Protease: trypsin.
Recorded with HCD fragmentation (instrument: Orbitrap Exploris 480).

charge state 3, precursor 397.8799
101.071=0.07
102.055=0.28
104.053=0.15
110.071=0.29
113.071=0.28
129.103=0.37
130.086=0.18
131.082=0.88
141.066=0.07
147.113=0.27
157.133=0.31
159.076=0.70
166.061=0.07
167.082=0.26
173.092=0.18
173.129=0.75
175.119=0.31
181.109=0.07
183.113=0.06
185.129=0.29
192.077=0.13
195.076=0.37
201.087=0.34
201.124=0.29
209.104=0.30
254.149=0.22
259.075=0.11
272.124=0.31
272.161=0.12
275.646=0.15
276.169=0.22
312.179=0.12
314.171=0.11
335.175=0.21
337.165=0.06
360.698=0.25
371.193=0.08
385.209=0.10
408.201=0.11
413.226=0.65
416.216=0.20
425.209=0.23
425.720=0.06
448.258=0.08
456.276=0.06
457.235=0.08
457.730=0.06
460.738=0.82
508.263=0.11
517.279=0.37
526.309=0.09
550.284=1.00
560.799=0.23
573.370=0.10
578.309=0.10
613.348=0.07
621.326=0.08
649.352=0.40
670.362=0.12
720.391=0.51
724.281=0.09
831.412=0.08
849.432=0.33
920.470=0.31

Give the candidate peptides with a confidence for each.
ASLAEAVHHTR [secure, 99%]

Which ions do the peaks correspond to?
102.055 → Imm-E
110.071 → Imm-H
131.082 → a2
141.066 → b2-H2O
157.133 → internal-LA-CO
159.076 → b2
173.092 → internal-AE-CO
173.129 → internal-SL-CO
175.119 → y1
183.113 → internal-SL-H2O
185.129 → internal-LA
201.087 → internal-AE
201.124 → internal-SL
254.149 → b3-H2O
272.124 → internal-AEA
272.161 → b3
275.646 → y4²⁺
276.169 → y2
314.171 → internal-LAE
360.698 → y6²⁺
371.193 → internal-AEAV
385.209 → internal-LAEA
413.226 → y3
416.216 → y7-H2O²⁺
460.738 → y8²⁺
517.279 → y9²⁺
550.284 → y4
560.799 → y10²⁺
649.352 → y5
720.391 → y6
849.432 → y7
920.470 → y8

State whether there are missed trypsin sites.
No, none.